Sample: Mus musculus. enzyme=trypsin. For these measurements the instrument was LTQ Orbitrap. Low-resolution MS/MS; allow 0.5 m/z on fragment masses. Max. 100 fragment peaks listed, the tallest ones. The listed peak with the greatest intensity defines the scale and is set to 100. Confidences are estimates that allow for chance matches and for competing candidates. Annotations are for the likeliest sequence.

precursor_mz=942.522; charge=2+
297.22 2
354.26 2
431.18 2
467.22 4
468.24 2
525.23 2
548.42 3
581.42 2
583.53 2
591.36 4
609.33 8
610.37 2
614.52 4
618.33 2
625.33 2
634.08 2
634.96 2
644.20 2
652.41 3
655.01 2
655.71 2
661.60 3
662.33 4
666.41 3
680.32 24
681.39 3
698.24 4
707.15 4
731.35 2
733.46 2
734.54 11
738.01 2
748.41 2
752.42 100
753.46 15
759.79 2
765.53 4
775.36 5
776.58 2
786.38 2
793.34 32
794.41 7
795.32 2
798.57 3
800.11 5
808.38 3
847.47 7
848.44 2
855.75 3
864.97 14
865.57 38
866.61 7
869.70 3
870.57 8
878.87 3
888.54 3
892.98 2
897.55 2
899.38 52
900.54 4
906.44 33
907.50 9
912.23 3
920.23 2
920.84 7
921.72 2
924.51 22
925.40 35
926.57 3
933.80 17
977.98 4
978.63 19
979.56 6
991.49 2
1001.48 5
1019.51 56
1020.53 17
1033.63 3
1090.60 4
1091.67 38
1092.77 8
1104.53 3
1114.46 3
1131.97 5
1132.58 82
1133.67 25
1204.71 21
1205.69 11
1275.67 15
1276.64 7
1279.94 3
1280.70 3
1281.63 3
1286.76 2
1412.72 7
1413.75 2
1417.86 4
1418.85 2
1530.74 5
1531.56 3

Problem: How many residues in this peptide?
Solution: Residue count: 19.

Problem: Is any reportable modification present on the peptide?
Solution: Yes, this peptide has a heavy SILAC label on K19.

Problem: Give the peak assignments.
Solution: y3 (297.22); y4 (354.26); y5 (467.22); y8 (752.42); y9 (865.57); y10 (978.63); y11 (1091.67); y12 (1204.71); y13 (1275.67); y16(2+) (800.11); y17(2+) (864.97); y18(2+) (892.98); b6 (609.33); b7 (680.32); b8 (793.34); b9 (906.44); b10 (1019.51); b11 (1132.58); b13 (1286.76); b14 (1417.86); b15 (1530.74); y9-H2O (847.47); b6-H2O (591.36); b7-H2O (662.33); b8-H2O (775.36); b9-H2O (888.54); b10-H2O (1001.48); p-H2O(2+) (933.80); y5 isotope (468.24); b6 isotope (610.37); b7 isotope (681.39); y8 isotope (753.46); b8 isotope (794.41); y9 isotope (866.61); b9 isotope (907.50); y10 isotope (979.56); b10 isotope (1020.53); y11 isotope (1092.77); b11 isotope (1133.67); y12 isotope (1205.69); y13 isotope (1276.64); b14 isotope (1418.85); b15 isotope (1531.56)

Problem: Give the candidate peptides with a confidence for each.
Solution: VGEGEHAILLLPGMLGSGK[Label:13C(6)] (0.99)

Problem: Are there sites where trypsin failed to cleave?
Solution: It has none.